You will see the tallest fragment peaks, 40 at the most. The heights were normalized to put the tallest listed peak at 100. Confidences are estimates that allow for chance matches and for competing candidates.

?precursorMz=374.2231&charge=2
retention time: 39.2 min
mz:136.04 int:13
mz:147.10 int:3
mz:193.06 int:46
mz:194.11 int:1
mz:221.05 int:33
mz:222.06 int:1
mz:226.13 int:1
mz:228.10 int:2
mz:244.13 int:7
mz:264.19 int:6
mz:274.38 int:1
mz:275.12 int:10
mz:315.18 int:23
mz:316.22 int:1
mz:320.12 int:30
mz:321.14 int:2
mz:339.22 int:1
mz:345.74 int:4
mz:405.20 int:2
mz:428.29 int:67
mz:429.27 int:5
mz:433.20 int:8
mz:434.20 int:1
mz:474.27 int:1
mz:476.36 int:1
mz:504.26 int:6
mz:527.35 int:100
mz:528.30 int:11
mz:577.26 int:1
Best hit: GYVLAPK 99%
Formula: C36H58N8O9
Calculated monoisotopic mass: 746.4327 Da
Explained intensity: 93%
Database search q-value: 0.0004
Protein match: PB1 domain-containing protein (mhp683, Q5ZZM4)
Location: 250-256
Precursor neutral mass: 746.432 Da
Assignments:
  136.04 imm(Y)
  147.10 y1
  193.06 a2
  221.05 b2
  244.13 y2
  264.19 y5 2+
  315.18 y3
  320.12 b3
  345.74 y6 2+
  428.29 y4
  429.27 y4 iso1
  433.20 b4
  434.20 b4 iso1
  504.26 b5
  527.35 y5
  528.30 y5 iso1

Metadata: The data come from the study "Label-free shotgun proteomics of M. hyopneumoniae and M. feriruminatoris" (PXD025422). Organisms in this study: Mesomycoplasma hyopneumoniae 232 and Mycoplasma feriruminatoris. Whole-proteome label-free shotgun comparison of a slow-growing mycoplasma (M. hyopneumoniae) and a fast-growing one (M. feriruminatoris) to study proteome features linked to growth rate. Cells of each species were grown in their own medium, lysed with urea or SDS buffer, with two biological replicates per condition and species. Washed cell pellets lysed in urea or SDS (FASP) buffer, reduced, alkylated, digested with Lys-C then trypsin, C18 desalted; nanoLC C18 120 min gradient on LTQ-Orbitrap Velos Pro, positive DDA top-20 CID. Digestion was done with trypsin. Fragment spectra were generated by CID and measured on LTQ Orbitrap Velos. Fragments were measured at unit resolution, so match them within 0.5 m/z.